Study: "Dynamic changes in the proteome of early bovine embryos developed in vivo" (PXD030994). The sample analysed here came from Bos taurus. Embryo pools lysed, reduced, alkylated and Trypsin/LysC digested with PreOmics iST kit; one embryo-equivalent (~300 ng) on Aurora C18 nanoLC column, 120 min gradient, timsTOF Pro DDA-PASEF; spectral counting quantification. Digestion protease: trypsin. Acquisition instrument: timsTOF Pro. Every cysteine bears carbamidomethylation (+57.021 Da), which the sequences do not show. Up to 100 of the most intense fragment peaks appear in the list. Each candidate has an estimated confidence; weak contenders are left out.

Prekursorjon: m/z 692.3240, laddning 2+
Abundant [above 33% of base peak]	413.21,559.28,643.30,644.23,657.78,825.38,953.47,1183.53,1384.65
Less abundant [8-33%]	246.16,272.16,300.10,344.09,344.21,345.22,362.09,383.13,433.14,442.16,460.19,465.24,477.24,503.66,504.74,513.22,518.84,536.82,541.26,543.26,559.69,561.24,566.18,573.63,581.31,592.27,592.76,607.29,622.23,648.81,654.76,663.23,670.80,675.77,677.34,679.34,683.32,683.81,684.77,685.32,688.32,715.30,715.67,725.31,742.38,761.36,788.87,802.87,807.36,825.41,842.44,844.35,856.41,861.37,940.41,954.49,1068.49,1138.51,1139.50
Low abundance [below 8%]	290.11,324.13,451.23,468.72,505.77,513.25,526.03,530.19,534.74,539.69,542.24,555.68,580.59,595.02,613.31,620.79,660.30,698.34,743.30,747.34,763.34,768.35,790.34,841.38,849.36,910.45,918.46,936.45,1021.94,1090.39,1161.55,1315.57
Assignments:
y2 +AR 246.16
y6 688.32
y8 +DH 940.41
y11 +AAT 1183.53
y11++ 592.27
y12++ +I 648.81
b3 +SIA 272.16
b6 +ATD 559.28
b8 +HE 825.38
b11 +PTD 1138.51
b6-H2O 541.26
b8-H2O 807.36
parent-H2O++ 683.32
parent-NH3++ 683.81
b11 iso1 1139.50
Assignment: SIAATDHEPTDAR, 99%
Modifications: none | Molecular formula: C56H90N18O23 | Calculated monoisotopic mass: 1382.6426 Da | Share of listed intensity explained: 23% | Bond coverage: 8 of 12 | Protein's organism: Bos taurus | Residues whose order the peaks leave open: A4-T5, P9-D11, A12-R13